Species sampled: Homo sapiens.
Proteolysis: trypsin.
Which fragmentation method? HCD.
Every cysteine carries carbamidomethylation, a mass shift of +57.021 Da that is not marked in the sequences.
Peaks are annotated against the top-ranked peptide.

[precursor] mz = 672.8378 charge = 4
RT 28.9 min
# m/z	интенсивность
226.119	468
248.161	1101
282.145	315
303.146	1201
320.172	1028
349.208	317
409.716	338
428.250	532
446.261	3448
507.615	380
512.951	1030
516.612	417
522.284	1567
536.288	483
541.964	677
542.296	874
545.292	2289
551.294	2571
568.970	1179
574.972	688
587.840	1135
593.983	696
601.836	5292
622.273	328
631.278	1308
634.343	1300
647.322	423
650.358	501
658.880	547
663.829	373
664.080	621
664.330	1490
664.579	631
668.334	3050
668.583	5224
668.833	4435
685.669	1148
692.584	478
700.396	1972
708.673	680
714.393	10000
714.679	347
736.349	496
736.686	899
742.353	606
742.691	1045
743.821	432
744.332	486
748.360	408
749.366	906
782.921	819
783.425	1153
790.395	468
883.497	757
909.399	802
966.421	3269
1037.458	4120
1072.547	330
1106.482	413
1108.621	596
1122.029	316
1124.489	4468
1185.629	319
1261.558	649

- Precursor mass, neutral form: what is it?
  Neutral mass: 2687.322 Da; formula: (m/z − 1.00728) × 4.

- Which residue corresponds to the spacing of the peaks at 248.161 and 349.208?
  The gap comes to 101.047. The residue that fits is threonine (T), residue mass 101.048.

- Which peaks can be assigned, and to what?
  int. PQ	226.119
y2	248.161
b2-NH3	303.146
b2	320.172
y3	349.208
b7(2+)	409.716
y4-H2O	428.250
y4	446.261
b14(3+)	522.284
b10-H2O(2+)	536.288
b10(2+)	545.292
b15(3+)	551.294
b16(3+)	574.972
b17(3+)	593.983
b11(2+)	601.836
y12-H2O(2+)	622.273
y12(2+)	631.278
y6	634.343
b18(3+)	647.322
b12(2+)	650.358
precursor-H2O(4+)	668.334
precursor-NH3(4+)	668.583
precursor-NH3(4+) iso1	668.833
b19(3+)	685.669
b13(2+)	714.393
b20(3+)	714.679
b21(3+)	748.360
y7	749.366
b14(2+)	782.921
b14(2+) iso1	783.425
y23(3+)	790.395
y8	909.399
y9	966.421
y10	1037.458
b10-NH3	1072.547
y11-H2O	1106.482
b21(2+)	1122.029
y11	1124.489
b11-NH3	1185.629
y12	1261.558

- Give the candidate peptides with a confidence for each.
  - YRPASSRSALIPQHSAGCDSTPTTK (confidence 0.99)

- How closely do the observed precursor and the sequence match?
  The theoretical value, m/z 672.8344, yields a relative error of +5.0 ppm.

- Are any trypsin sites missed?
  Missed sites: 1, after R7.